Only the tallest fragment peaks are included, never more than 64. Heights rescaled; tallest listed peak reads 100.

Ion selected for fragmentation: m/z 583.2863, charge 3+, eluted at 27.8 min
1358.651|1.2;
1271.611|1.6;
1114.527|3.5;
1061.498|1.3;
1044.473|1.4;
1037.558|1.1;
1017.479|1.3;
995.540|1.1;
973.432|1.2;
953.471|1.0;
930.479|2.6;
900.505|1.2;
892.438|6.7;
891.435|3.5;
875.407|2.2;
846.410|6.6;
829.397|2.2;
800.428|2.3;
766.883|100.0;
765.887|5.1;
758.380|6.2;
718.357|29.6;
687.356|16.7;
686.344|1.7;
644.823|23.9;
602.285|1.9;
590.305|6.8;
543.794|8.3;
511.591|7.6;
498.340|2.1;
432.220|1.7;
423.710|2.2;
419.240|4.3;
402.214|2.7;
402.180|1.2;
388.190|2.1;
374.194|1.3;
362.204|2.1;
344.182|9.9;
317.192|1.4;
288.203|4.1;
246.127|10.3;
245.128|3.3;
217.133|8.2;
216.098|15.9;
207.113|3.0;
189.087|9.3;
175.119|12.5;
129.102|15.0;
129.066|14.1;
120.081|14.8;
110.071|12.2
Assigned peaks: 120.081 (imm. F); 175.119 (y1); 216.098 (b2); 217.133 (int(PF-28)); 245.128 (int(PF)); 344.182 (y6^2); 402.214 (y3-17); 419.240 (y3); 511.591 (y14^3); 543.794 (y10^2); 590.305 (y5); 644.823 (y12^2); 687.356 (y6); 718.357 (y13^2); 766.883 (y14^2); 930.479 (y9); 973.432 (b9-17); 1044.473 (b10-17); 1061.498 (b10); 1271.611 (y12-17)
Top candidate: TNPFSDRTAAPGNPFR (prob. 99%)
Modifications: none; Molecular formula: C76H114N24O24; Calculated mass: 1746.8438 Da; Share of listed intensity explained: 68%; Order taken from the database: T1-N2, S5-D6, T8-A10, G12-N13, P14-F15

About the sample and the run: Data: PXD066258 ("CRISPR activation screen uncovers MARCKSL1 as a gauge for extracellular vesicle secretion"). The origin of the sample is Homo sapiens. Digestion protease: trypsin. Fragmentation type: HCD.